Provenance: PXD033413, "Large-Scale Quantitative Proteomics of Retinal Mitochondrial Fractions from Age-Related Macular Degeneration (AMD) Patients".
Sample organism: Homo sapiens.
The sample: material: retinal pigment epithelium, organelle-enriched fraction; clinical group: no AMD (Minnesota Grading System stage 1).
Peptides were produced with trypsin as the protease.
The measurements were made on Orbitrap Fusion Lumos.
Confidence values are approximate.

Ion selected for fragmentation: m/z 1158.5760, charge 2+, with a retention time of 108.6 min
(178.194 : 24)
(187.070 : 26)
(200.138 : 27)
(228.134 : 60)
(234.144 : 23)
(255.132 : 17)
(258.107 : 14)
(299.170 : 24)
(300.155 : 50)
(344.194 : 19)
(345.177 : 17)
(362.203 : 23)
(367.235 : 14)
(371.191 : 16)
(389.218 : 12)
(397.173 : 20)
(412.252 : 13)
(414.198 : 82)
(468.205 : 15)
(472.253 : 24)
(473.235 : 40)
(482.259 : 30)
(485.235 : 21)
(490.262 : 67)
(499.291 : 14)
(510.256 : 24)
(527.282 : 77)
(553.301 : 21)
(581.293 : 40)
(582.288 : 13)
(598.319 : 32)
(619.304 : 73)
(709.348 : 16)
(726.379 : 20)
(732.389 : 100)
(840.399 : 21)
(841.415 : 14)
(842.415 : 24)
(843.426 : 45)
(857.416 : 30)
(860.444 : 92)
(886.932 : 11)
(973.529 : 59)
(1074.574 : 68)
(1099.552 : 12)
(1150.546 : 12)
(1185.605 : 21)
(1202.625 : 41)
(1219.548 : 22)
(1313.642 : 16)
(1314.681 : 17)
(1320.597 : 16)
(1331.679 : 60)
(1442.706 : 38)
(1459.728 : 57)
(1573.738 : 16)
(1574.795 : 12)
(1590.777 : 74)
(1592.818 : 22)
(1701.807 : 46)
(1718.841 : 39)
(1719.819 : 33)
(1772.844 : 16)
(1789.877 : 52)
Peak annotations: {"b2": 187.070, "int LN-28": 200.138, "int LN": 228.134, "y2": 234.144, "int QE": 258.107, "int ALN": 299.170, "b3": 300.155, "y3-18": 344.194, "y3-17": 345.177, "y3": 362.203, "int QLE": 371.191, "b4-17": 397.173, "int ALNL": 412.252, "b4": 414.198, "y4-18": 472.253, "y4-17": 473.235, "y4": 490.262, "a5": 499.291, "b5-17": 510.256, "b5": 527.282, "b6-17": 581.293, "b6": 598.319, "y5": 619.304, "b7-17": 709.348, "b7": 726.379, "y6": 732.389, "b8-17": 840.399, "y7-17": 843.426, "b8": 857.416, "y7": 860.444, "y15-17^2": 886.932, "y8": 973.529, "y9": 1074.574, "y10-17": 1185.605, "y10": 1202.625, "y11": 1331.679, "y12-17": 1442.706, "y12": 1459.728, "y13-17": 1573.738, "y13": 1590.777, "y14-17": 1701.807, "y14": 1718.841, "y15-17": 1772.844, "y15": 1789.877}
Top candidate: DALNLAQMQEQTLQLEQQSK
Match probability: 99%
Modifications: none; Molecular formula: C96H162N28O36S; Precursor error: -2.3 ppm